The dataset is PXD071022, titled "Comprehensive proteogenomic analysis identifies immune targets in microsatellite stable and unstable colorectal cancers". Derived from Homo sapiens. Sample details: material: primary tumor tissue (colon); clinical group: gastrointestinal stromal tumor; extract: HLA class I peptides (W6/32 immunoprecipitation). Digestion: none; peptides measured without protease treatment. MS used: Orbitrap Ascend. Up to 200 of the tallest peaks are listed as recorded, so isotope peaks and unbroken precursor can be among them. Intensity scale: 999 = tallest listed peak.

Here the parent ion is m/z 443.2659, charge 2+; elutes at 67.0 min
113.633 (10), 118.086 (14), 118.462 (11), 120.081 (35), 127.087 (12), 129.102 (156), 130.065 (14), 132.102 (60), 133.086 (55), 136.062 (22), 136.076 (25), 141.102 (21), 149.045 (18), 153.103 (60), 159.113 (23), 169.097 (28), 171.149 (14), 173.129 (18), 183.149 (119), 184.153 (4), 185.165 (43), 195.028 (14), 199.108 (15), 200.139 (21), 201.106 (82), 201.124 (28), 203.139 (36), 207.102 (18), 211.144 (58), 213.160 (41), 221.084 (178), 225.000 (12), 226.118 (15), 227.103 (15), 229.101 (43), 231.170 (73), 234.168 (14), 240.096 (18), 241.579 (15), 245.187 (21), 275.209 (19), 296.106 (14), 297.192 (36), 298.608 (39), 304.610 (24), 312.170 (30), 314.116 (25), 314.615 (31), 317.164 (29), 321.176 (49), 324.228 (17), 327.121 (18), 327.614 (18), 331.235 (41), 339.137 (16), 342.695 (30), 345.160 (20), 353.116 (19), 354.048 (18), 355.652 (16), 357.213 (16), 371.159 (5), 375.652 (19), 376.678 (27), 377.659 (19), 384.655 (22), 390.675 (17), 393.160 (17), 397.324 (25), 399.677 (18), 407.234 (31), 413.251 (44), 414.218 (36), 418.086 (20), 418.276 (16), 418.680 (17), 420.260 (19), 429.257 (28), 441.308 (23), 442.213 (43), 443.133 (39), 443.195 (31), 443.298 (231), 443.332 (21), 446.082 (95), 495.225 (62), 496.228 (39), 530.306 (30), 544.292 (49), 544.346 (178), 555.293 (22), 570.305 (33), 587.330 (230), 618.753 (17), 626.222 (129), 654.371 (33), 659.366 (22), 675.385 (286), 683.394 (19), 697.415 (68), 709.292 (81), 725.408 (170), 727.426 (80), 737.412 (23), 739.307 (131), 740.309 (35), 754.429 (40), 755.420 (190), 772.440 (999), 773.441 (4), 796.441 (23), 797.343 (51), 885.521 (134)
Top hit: LPMGGVKAL
Chance of being right: 99%
Also possible: -
Monoisotopic mass: 884.5154 Da; Mass error: +2.1 ppm; Explained intensity: 38%; Cleavages seen: 6 of 8; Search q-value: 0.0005; Source protein: E3 ubiquitin-protein ligase TRIM45 (TRIM45, Q9H8W5); Order taken from the database: G4-V6
Peak assignments:
| m/z | ion |
|---|---|
| 132.10 | y1 |
| 183.15 | a2 |
| 184.15 | a2 M+1 |
| 203.14 | y2 |
| 211.14 | b2 |
| 331.24 | y3 |
| 345.16 | int MGGV |
| 442.21 | int PMGGV |
| 544.35 | y6 |
| 555.29 | b6 |
| 570.31 | int PMGGVK |
| 675.39 | y7 |
| 683.39 | b7 |
| 754.43 | b8 |
| 755.42 | y8-NH3 |
| 772.44 | y8 |
| 773.44 | y8 M+1 |
| 885.52 | parent |